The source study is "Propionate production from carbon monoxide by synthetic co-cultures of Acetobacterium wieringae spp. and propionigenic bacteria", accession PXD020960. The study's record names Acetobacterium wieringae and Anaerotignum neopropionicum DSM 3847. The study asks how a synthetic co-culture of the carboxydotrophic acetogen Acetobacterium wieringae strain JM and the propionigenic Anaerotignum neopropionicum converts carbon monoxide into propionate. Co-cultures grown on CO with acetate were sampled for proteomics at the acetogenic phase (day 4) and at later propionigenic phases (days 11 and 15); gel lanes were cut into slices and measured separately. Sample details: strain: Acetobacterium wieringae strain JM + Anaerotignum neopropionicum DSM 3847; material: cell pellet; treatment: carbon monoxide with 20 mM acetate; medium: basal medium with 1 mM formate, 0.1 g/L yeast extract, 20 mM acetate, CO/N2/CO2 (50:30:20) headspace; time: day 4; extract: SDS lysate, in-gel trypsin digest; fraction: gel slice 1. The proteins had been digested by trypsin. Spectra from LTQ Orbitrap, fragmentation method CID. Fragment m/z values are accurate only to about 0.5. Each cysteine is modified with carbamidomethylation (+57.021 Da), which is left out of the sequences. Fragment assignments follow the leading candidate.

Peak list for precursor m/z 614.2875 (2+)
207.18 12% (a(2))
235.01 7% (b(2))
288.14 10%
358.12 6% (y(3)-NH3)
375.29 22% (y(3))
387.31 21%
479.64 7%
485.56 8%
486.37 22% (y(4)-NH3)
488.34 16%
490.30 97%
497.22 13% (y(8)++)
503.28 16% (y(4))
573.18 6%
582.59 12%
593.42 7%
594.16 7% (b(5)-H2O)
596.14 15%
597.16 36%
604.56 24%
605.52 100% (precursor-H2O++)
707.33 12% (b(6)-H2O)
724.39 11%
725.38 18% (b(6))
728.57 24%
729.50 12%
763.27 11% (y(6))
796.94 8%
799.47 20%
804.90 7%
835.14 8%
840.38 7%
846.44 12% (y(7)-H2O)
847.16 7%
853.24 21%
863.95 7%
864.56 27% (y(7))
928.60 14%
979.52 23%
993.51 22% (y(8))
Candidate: SFETM(+15.99)IQNNK, 0.99
Mods: oxidation on M5
Calculated monoisotopic mass: 1226.5601 Da
Error: +0.3 ppm
Intensity explained: 42%
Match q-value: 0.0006
Order not shown by the fragments: S1-F2, M5-I6, N8-K10